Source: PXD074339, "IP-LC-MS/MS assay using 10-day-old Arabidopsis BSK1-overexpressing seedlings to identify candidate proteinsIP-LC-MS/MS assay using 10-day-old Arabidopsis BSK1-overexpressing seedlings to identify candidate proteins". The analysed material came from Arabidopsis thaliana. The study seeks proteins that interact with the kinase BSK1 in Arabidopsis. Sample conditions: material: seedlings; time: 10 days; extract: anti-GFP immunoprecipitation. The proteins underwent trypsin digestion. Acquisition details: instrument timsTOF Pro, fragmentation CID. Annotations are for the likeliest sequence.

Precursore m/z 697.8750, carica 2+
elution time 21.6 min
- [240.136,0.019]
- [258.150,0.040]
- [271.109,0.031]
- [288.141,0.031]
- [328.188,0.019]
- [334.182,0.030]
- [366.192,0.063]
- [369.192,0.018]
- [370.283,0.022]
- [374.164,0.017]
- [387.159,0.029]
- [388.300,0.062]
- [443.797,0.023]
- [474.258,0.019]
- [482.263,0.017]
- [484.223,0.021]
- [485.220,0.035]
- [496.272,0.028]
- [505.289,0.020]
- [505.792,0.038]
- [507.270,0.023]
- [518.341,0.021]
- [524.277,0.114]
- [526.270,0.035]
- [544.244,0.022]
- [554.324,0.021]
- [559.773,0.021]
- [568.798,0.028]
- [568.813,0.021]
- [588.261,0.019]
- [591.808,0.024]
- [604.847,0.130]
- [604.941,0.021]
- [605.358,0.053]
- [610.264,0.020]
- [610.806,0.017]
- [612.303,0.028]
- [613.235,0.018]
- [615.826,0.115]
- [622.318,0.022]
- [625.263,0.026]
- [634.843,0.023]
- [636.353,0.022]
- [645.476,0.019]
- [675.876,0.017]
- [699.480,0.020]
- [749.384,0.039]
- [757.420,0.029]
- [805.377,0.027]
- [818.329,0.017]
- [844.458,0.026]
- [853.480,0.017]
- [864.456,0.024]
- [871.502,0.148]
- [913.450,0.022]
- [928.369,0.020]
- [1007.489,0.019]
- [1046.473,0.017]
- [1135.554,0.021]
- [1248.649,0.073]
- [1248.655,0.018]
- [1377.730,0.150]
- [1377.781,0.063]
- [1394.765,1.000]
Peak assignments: 388.30 [y3] | 871.50 [y7] | 554.32 [y9^2] | 604.85 [y10^2] | 288.14 [b2] | 524.28 [b4] | 749.38 [b6] | 1007.49 [b8] | 1135.55 [b9] | 1248.65 [b10] | 757.42 [y6-NH3] | 853.48 [y7-H2O] | 496.27 [y8-NH3^2] | 369.19 [b3-H2O] | 366.19 [b6-H2O^2] | 559.77 [b9-NH3^2] | 615.83 [b10-H2O^2] | 1394.77 [p]
Top hit: WTVHPQEEKLK
Confidence: 99%
Formula: C64H99N17O18 | Precursor error: +0.0 ppm | Explained intensity: 61% | Neutral mass: 1393.735 Da | Order taken from the database: V3-H4, P5-Q6